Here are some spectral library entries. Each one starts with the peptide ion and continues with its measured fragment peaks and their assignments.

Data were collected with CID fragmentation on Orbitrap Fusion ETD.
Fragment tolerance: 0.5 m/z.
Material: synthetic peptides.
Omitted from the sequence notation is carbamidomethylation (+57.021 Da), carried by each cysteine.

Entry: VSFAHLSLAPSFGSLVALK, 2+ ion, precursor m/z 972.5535
<peaks>
> 1018.56, 100 (y10)
> 1089.54, 77 (y11)
> 926.50, 72 (b9)
> 1289.65, 68 (y13)
> 655.34, 38 (b6)
> 837.44, 37 (b8-H2O)
> 855.40, 32 (b8)
> 1019.50, 28 (y10+i)
> 1202.62, 27 (y12)
> 954.54, 26
> 807.77, 25
> 1402.75, 25 (y14)
> 1290.65, 25 (y13+i)
> 963.30, 23 (parent-H2O^2)
> 940.64, 20
> 1090.56, 17 (y11+i)
> 808.43, 17
> 927.53, 16 (b9+i)
> 908.53, 16 (b9-H2O)
> 944.54, 14
> 742.34, 13 (b7)
> 770.53, 13 (y15^2)
> 605.34, 13
> 843.51, 12
> 897.41, 11
> 1403.78, 10 (y14+i)
> 949.65, 10
> 692.34, 10
> 964.04, 10
> 542.19, 10 (b5)
> 916.39, 10
> 747.47, 9
> 955.50, 9
> 879.54, 9 (y17^2)
> 943.78, 9
> 724.32, 9 (b7-H2O)
> 694.36, 9
> 556.26, 9
> 1614.75, 9 (b16+i)
> 856.45, 8 (b8+i)
> 1203.65, 8 (y12+i)
> 928.48, 8
> 606.32, 8
> 838.42, 8
> 1338.62, 8
> 929.68, 8
> 1613.79, 7 (b16)
> 827.41, 7 (a8)
> 950.62, 7
> 828.49, 7
> 784.50, 7
> 898.58, 7
> 627.34, 7 (a6)
> 1333.59, 6
> 1204.62, 6
> 899.60, 6
> 1035.48, 6
> 959.63, 6
> 1339.62, 6
> 841.38, 6
> 1179.56, 6
> 693.29, 6
> 1539.89, 6 (y15)
> 805.64, 6
</peaks>
Match confidence: confident

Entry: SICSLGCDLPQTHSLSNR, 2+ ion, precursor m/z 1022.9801
<peaks>
> 1039.49, 100 (y9)
> 1040.46, 53 (y9+i)
> 1152.55, 47 (y10)
> 1014.16, 47 (parent-H2O^2)
> 1005.51, 37
> 923.13, 32 (y16^2)
> 1153.52, 30 (y10+i)
> 519.18, 24
> 1526.63, 22
> 713.36, 22 (y6)
> 1484.59, 22 (y13)
> 576.33, 21 (y5)
> 1485.61, 20 (y13+i)
> 682.27, 18
> 814.36, 18 (y7)
> 1006.44, 15
> 683.25, 15
> 520.24, 15
> 893.27, 14 (b8)
> 1469.58, 13 (b13)
> 910.37, 13
> 684.25, 12
> 1525.65, 12
> 1014.97, 12
> 988.37, 12 (b9-H2O)
> 1267.55, 11 (y11)
> 924.01, 10
> 1363.58, 10
> 991.37, 10
> 959.46, 10
> 1508.65, 10
> 714.39, 9
> 1470.59, 9 (b13+i)
> 842.78, 9 (y15^2)
> 843.56, 9
> 995.51, 9
> 743.06, 9 (y13^2)
> 521.25, 9
> 1041.49, 9
> 376.14, 9 (y3)
> 911.41, 9
> 979.49, 8 (y17^2)
> 1362.66, 8
> 1135.59, 8 (y10-NH3)
> 977.66, 8
> 915.12, 8
> 894.32, 8 (b8+i)
> 1527.70, 7
> 992.13, 7
> 812.38, 7
> 1427.59, 7 (y12)
> 577.26, 7 (y5+i)
> 909.38, 7
> 489.24, 7 (y4)
> 914.21, 7
> 811.32, 7
> 1268.57, 7 (y11+i)
> 1670.65, 7
> 810.28, 7
> 799.61, 7 (y14^2)
> 875.31, 7 (b8-H2O)
> 1345.53, 6
> 815.34, 6 (y7+i)
> 693.27, 6
</peaks>
Match confidence: confident

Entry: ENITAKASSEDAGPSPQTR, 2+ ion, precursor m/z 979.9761
<peaks>
> 971.15, 100 (parent-H2O^2)
> 813.34, 87 (y8)
> 1302.48, 61 (y13)
> 1231.53, 54 (y12)
> 962.23, 52
> 916.40, 39
> 1303.57, 37 (y13+i)
> 1232.51, 34 (y12+i)
> 1146.48, 32 (b11)
> 814.29, 32 (y8+i)
> 742.39, 27 (y7)
> 928.39, 21 (y9)
> 963.32, 20
> 1147.48, 18 (b11+i)
> 743.31, 17 (y7+i)
> 1144.59, 17 (y11)
> 1430.66, 17 (y14)
> 972.02, 16
> 685.30, 15 (y6)
> 710.34, 14 (b7-H2O)
> 1431.55, 12 (y14+i)
> 501.24, 12 (y4)
> 728.35, 12 (b7)
> 751.41, 12 (y15^2)
> 1145.46, 12 (y11+i)
> 915.47, 10 (y18^2)
> 1128.45, 10 (b11-H2O)
> 1304.54, 10
> 948.33, 10
> 686.33, 9
> 802.47, 9
> 729.35, 9
> 801.80, 9 (y16^2)
> 905.41, 9
> 716.31, 9 (y14^2)
> 815.40, 8 (b8)
> 512.18, 8 (b5-NH3)
> 917.46, 7
> 422.25, 7
> 1129.44, 7
> 1502.65, 7
> 494.14, 7
> 1233.53, 7
> 958.44, 6
> 952.90, 6
> 858.86, 6
> 511.26, 6 (b5-H2O)
> 1058.45, 6
> 929.44, 6 (y9+i)
> 1057.48, 6 (y10)
> 816.38, 6
> 769.33, 6
> 493.16, 6
> 834.25, 6
> 529.37, 5
> 947.70, 5
> 502.20, 5 (y4+i)
> 907.17, 5
> 852.35, 5
> 1217.68, 5 (b12)
> 936.42, 5
> 1458.75, 5 (b15)
> 790.39, 5
> 944.48, 5
</peaks>
Match confidence: confident